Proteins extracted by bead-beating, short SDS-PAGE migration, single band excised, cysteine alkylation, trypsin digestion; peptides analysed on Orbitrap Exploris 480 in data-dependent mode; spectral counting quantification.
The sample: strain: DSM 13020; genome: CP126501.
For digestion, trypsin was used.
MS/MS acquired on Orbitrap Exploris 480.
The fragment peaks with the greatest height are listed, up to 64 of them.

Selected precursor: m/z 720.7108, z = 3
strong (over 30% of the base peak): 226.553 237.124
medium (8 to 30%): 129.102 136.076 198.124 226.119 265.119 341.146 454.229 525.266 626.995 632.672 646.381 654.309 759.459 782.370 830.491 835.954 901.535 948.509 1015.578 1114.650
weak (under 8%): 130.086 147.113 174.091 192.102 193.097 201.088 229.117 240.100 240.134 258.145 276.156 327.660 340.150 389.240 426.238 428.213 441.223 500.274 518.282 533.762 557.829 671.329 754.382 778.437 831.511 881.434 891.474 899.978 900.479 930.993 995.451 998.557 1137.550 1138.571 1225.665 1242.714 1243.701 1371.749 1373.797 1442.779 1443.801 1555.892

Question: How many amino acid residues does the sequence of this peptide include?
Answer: 19 residues in total.

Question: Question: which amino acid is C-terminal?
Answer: Lysine, written K.

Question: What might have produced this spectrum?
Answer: TYPQDLAEQVNAAIKELEK, secure, 99%

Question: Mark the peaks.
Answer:
147.113	y1+
276.156	y2+
389.240	y3+
518.282	y4+
646.381	y5+
759.459	y6+
830.491	y7+
901.535	y8+
1015.578	y9+
1114.650	y10+
557.829	y10++
1242.714	y11+
1371.749	y12+
1442.779	y13+
1555.892	y14+
778.437	y14++
835.954	y15++
899.978	y16++
948.509	y17++
632.672	y17+++
265.119	b2+
129.102	y1-H2O+
130.086	y1-NH3+
258.145	y2-H2O+
500.274	y4-H2O+
998.557	y9-NH3+
1225.665	y11-NH3+
891.474	y16-NH3++
237.124	a2+
198.124	internal-PQ-CO
201.088	internal-AE
226.119	internal-PQ
229.117	internal-DL
341.146	internal-PQD
428.213	internal-QDLA
454.229	internal-PQDL
525.266	internal-PQDLA
654.309	internal-PQDLAE
136.076	imm Y
900.479	y16++ iso1